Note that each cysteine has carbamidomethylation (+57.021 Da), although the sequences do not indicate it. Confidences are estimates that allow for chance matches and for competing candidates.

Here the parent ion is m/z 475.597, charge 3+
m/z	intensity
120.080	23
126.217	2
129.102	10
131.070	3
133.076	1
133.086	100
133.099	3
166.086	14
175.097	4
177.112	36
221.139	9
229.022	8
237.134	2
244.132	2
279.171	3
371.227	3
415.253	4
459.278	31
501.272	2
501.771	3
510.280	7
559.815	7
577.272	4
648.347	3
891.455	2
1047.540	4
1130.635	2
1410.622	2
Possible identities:
#1 KYQLDKDGVVLF: strong
Modifications: none; Cleavages seen: 5 of 11
Peaks accounted for: 120.080 = imm F; 166.086 = y1; 1047.540 = b9; 279.171 = y2; 648.347 = b5; 891.455 = b7

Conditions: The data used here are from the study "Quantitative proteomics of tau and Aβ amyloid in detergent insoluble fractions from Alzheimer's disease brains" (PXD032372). Sample from Homo sapiens. The sample: material: frontal cortex; clinical group: Alzheimer's disease. The peptides result from digestion with Lys-N. Fragment spectra were generated by HCD and measured on Orbitrap Eclipse.